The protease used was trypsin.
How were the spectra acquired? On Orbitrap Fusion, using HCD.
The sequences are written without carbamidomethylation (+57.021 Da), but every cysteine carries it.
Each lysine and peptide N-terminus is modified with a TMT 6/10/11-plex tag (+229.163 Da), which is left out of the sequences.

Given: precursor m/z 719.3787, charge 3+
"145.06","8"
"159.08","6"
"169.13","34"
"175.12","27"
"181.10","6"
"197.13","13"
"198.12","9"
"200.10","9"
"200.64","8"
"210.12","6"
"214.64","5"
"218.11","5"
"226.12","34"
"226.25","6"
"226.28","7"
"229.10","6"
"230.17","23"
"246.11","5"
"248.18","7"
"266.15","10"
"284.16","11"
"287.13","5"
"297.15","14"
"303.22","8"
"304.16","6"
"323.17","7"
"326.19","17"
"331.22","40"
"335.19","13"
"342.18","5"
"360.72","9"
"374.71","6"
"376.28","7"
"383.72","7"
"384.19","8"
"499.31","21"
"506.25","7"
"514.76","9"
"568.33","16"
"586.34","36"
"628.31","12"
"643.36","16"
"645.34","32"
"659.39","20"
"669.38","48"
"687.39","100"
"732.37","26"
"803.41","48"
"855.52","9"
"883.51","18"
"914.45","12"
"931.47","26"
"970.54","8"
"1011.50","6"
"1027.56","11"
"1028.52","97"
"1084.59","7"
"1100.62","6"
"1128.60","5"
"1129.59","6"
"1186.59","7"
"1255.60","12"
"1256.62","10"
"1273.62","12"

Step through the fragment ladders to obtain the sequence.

The neutral mass is 2155.114 Da for the 3+ precursor at m/z 719.3787.

With water plus a proton (19.018) as the starting point, the y ladder from the C-terminus reads:
y1 175.12: +156.10 = R
y2 304.16: +129.04 = E
y? 645.34: +341.18 = a gap (residues unknown)
y? 732.37: +87.03 = S
y? 803.41: +71.04 = A
y? 931.47: +128.06 = Q
y? 1028.52: +97.05 = P
y? 1186.59: +158.07 = maybe A + S, or G + T; order not shown
y? 1273.62: +87.03 = S
MH+ minus the last y ion: 882.50 = a gap (residues unknown)

The b-ion series, read from the N-terminus, with a start of 1.007 (one proton):
b1 331.22: +330.21 = T with the terminal +229.16
b3 499.31: +168.09 = maybe A + P; order not shown
b4 586.34: +87.03 = S
b5 687.39: +101.05 = T
b7 883.51: +196.12 = maybe P + V; order not shown
b8 970.54: +87.03 = S
b9 1027.56: +57.02 = G
b10 1128.60: +101.04 = T

Result: T[168.09 Da]ST[196.12 Da]SGTPQAS[341.18 Da]ER, incomplete where a mass is shown.

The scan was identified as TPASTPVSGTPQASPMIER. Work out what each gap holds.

Gap 168.09 -> PA (168.090)
Gap 196.12 -> PV (196.121)
Gap 341.18 -> PMI (341.177)
Total: 2155.115 Da calculated, 2155.114 Da from the precursor.

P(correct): 99%
Annotated peaks: 145.06 internal SG, 159.08 internal AS, 169.13 internal PV-CO, 175.12 y1, 197.13 internal PV, 198.12 internal PQ-CO, 200.10 internal QA, 226.12 internal PQ, 229.10 internal PM, 230.17 tag ion, 246.11 internal SGT, 266.15 internal PVS-H2O, 284.16 internal PVS, 287.13 y2-NH3, 297.15 internal PQA, 303.22 a1, 304.16 y2, 323.17 y5++, 331.22 b1, 342.18 internal PMI, 384.19 internal GTPQ, 499.31 b3, 506.25 y9-NH3++, 514.76 y9++, 568.33 b4-H2O, 586.34 b4, 628.31 y5-NH3, 645.34 y5, 659.39 a5, 669.38 b5-H2O, 687.39 b5, 732.37 y6, 803.41 y7, 855.52 a7, 883.51 b7, 914.45 y8-NH3, 931.47 y8, 970.54 b8, 1011.50 y9-NH3, 1027.56 b9, 1028.52 y9, 1128.60 b10, 1186.59 y11, 1255.60 y12-H2O, 1273.62 y12